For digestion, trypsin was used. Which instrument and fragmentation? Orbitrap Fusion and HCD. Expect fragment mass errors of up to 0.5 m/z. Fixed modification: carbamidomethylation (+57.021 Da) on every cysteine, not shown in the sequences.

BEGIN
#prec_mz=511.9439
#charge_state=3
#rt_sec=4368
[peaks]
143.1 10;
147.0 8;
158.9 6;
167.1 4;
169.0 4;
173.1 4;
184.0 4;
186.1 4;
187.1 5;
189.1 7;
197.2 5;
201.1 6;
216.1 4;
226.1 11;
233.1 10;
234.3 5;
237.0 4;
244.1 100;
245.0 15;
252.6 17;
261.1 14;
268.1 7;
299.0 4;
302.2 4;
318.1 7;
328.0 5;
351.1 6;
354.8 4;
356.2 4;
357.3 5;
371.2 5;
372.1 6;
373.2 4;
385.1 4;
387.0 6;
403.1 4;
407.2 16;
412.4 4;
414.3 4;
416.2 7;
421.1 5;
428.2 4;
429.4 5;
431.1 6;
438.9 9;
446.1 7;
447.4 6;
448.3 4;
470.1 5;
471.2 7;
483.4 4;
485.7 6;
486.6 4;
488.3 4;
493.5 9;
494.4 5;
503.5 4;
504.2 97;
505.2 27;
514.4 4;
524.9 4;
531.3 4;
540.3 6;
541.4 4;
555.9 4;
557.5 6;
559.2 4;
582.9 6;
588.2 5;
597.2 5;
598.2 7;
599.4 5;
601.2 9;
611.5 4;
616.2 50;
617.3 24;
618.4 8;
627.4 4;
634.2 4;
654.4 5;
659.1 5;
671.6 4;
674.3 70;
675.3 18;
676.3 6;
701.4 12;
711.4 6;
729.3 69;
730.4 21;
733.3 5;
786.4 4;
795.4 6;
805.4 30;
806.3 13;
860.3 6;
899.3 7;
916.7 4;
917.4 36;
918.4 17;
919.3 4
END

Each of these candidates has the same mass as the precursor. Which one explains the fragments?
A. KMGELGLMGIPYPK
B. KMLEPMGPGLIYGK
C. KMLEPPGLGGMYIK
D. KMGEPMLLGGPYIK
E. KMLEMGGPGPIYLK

A

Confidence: 99%
Fragment annotation: 147.0 = y1 +K; 244.1 = y2 +P; 407.2 = y3 +Y; 504.2 = y4 +P; 252.6 = y4 2+; 617.3 = y5 +I; 674.3 = y6 +G; 805.4 = y7 +M; 446.1 = b4; 559.2 = b5 +L; 616.2 = b6 +G; 729.3 = b7 +L; 860.3 = b8 +M; 917.4 = b9 +G; 226.1 = y2-H2O; 299.0 = b3-H2O; 598.2 = b6-H2O; 505.2 = y4 13C; 618.4 = y5 13C; 675.3 = y6 13C; 730.4 = b7 13C; 806.3 = y7 13C